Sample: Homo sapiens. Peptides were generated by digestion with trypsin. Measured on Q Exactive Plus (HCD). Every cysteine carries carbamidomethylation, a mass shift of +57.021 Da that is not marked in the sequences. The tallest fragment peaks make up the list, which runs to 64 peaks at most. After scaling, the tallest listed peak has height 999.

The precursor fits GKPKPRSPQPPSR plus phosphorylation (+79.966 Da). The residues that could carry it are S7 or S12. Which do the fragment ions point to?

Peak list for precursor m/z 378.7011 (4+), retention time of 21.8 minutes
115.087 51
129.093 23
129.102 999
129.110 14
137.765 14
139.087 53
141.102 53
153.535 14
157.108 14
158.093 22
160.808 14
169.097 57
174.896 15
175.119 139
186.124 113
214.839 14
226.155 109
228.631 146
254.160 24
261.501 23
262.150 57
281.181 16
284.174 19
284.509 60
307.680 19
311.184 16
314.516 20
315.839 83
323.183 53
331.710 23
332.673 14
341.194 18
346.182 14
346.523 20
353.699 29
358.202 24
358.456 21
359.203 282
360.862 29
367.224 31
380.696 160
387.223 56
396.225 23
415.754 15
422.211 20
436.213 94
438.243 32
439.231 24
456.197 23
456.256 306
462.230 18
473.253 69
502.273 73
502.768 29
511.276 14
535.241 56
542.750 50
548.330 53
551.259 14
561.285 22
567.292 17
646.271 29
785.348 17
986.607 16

The modification is located at S7, i.e. GKPKPRS(+79.97)PQPPSR. The signal assigned to y4++ at 228.631, y3 at 359.203 and y4 at 456.256 is compatible with S7 and not with S12.

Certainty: 99%
Peak assignments: y1-H2O (157.108) | y1-NH3 (158.093) | b2-NH3 (169.097) | y1 (175.119) | b2 (186.124) | y4++ (228.631) | y2 (262.150) | y6-NH3++ (332.673) | y3-H2O (341.194) | y3 (359.203) | b7-H3PO4++ (367.224) | b8-H3PO4++ (415.754) | y4-H2O (438.243) | y4-NH3 (439.231) | y4 (456.256) | y9-H3PO4++ (502.273) | y9-NH3++ (542.750) | y9++ (551.259) | y5-NH3 (567.292) | int. PRS(+79.97)PQ (646.271)